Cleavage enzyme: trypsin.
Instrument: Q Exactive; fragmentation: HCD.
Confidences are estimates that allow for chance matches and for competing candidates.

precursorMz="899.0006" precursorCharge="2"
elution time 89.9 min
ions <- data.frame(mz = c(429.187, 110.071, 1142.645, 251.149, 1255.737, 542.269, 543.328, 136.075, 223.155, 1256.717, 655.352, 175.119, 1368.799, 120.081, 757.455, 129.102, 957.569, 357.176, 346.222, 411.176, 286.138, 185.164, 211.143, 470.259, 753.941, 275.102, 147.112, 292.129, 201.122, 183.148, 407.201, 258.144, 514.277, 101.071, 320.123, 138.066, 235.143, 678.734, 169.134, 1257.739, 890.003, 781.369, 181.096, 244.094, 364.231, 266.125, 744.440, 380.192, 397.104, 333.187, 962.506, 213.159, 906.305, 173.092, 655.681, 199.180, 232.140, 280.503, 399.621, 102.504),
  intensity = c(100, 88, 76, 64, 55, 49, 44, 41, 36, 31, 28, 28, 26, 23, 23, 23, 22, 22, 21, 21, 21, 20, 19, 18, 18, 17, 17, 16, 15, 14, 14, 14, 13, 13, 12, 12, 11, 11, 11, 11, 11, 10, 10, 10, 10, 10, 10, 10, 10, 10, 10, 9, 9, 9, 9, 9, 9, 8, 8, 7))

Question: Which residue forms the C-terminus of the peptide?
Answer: Arginine (R).

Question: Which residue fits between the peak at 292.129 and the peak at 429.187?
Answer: The residue matching the gap of 137.058 is histidine (H), residue mass 137.059.

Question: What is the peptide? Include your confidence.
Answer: YQHLIGQTVTLPITGR - very strong

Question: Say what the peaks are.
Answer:
  101.071 imm Q
  110.071 imm H
  136.075 imm Y
  175.119 y1
  183.148 int LP-CO
  201.122 int TV
  211.143 int LP
  223.155 int HL-CO
  232.140 y2
  251.149 int HL
  266.125 int QH
  275.102 b2-NH3
  292.129 b2
  333.187 y3
  364.231 int HLI
  411.176 b3-H2O
  429.187 b3
  514.277 a4
  542.269 b4
  543.328 y5
  655.352 b5
  744.440 y14-H2O 2+
  757.455 y7
  890.003 precursor-H2O 2+
  957.569 y9
  1142.645 y11
  1255.737 y12